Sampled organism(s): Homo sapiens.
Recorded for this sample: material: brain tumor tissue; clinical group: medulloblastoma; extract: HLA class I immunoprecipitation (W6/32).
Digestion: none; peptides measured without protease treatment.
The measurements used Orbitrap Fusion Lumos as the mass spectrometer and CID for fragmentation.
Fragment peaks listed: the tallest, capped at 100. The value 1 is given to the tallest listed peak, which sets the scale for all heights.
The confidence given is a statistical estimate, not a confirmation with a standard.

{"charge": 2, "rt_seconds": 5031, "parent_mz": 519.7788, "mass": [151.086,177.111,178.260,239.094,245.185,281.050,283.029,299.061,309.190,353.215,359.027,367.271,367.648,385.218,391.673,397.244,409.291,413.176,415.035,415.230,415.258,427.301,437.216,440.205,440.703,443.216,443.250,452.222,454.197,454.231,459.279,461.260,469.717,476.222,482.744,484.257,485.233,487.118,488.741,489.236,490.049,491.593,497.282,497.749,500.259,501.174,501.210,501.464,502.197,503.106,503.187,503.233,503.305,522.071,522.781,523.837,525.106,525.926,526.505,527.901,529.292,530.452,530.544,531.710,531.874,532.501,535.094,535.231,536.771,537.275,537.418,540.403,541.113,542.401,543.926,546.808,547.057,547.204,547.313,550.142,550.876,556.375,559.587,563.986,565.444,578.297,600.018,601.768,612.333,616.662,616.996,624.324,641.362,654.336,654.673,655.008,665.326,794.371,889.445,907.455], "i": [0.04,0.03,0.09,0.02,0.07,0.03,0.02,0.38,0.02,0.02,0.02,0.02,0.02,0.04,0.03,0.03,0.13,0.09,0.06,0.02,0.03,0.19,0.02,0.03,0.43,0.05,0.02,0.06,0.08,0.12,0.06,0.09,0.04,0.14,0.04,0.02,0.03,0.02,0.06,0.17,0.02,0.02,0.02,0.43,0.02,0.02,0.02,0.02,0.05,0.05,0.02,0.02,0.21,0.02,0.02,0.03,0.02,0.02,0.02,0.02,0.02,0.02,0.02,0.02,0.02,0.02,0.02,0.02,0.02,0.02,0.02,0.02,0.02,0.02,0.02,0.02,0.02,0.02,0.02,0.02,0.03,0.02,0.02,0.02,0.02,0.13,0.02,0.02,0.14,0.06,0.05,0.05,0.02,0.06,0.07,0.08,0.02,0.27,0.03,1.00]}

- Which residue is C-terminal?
  Residue: leucine or isoleucine (L/I).

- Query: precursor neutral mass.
  A neutral mass of 1037.543 Da follows from (m/z − 1.00728) × 2.

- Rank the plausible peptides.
  FPAVYSELL
Confidence in the match: 99%

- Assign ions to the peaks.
  y2 245.185, y4 461.260, y5 624.324, b4 415.230, b5 578.297, b6 665.326, b7 794.371, b8 907.455, y4-18 443.250, b8-18 889.445

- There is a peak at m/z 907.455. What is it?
  m/z 907.455 is identified as b8, representing the first 8 residues (FPAVYSEL), charge 1+.